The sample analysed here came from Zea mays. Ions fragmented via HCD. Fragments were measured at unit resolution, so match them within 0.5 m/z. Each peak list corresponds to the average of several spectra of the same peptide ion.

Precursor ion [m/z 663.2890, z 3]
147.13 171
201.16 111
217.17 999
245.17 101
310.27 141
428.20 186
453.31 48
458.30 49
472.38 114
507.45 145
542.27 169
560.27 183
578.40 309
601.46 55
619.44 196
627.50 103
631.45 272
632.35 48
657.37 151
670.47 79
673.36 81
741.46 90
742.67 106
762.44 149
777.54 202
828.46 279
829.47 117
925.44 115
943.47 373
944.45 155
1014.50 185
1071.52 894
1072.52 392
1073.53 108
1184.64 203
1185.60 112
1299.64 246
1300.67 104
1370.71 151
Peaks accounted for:
147.13,y1 +K
310.27,y2 +Y
578.40,y4 +HM
741.46,y5 +Y
828.46,y6 +S
943.47,y7 +N[Deamidated]
472.38,y7++
1014.50,y8 +A
1071.52,y9 +G
1184.64,y10 +I
1299.64,y11 +D
1370.71,y12 +A
742.67,y13++ +N
245.17,b2 +IM
560.27,y4-H2O
925.44,y7-H2O
777.54,y14-H2O++
601.46,b6-NH3
217.17,a2
657.37,precursor-H2O+++
829.47,y6 M+1
944.45,y7 M+1
1072.52,y9 M+1
1185.60,y10 M+1
1300.67,y11 M+1
Matches:
1. IMDGSNADIGAN[Deamidated]SYHMYK (prob. 99%)
Mods: deamidation on N12; Calculated monoisotopic mass: 1986.8452 Da; Residues whose order the peaks leave open: I1-M2, D3-S5, H15-M16